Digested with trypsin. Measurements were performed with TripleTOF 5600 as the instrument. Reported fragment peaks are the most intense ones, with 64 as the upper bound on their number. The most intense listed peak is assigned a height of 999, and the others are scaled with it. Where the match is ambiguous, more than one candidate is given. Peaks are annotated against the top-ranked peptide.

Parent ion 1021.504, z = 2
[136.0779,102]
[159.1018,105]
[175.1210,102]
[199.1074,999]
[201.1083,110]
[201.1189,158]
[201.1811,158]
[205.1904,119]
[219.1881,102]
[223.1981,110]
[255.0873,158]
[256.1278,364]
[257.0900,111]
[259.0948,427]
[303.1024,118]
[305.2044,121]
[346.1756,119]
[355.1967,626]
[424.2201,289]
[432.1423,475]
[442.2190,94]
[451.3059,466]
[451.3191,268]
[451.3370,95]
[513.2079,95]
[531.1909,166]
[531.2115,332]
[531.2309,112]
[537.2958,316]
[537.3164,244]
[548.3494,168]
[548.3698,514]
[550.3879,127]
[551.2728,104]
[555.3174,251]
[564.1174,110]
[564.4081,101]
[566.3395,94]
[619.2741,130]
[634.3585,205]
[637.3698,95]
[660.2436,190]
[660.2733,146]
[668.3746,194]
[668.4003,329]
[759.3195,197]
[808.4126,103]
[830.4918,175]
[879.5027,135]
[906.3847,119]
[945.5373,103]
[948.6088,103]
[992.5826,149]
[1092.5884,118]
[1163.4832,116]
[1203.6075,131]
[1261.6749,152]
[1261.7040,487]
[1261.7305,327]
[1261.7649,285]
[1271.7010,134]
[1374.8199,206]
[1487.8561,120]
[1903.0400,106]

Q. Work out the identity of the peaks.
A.
y1 +K[iTRAQ8plex]: 451.3191
y2 +P: 548.3698
y5 +AME: 879.5027
b2 +[Acetyl]-ME: 303.1024
b3 +E: 432.1423
b4 +V: 531.2115
b5 +E: 660.2436
b6 +V: 759.3195
b7 +F: 906.3847
b9 +QE: 1163.4832
b4-H2O: 513.2079

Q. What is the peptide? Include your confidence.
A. [Acetyl]-MEEVEVFQEAMEPK[iTRAQ8plex], probability 0.99